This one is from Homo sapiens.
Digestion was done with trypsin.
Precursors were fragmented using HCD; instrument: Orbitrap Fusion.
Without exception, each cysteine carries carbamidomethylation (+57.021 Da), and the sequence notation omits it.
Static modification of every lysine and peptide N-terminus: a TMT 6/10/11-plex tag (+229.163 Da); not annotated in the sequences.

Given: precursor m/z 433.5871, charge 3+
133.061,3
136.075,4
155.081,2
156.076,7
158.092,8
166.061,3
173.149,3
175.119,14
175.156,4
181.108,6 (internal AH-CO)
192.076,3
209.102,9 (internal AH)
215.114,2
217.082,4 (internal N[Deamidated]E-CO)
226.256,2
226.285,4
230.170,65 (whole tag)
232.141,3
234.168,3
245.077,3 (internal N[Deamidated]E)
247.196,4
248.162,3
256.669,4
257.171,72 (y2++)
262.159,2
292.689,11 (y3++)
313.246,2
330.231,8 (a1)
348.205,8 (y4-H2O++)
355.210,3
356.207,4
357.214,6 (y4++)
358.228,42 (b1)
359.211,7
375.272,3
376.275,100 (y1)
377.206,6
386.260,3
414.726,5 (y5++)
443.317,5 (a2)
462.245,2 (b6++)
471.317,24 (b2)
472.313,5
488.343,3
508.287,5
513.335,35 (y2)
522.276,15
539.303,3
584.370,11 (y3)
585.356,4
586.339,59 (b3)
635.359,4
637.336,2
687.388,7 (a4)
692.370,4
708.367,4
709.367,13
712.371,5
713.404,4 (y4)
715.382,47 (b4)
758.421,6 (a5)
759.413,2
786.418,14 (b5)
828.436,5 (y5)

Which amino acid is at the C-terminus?
K (lysine).

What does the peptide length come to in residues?
It has 7 residues.

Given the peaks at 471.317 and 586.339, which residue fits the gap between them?
The spacing comes out at 115.022. That corresponds to asparagine (N) with deamidation, residue mass 115.027.

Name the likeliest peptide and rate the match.
QLN[Deamidated]EAHK
Estimated confidence: 0.99
Lower-ranked matches: none found

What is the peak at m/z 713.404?
m/z 713.404 is labelled y4, which refers to the last 4 residues (EAHK), charge 1+.

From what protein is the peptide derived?
Importin-7 (IPO7, O95373), residues 25 to 31.

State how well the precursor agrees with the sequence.
Error -0.1 ppm vs. calculated m/z 433.5871.

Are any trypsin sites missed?
No, none.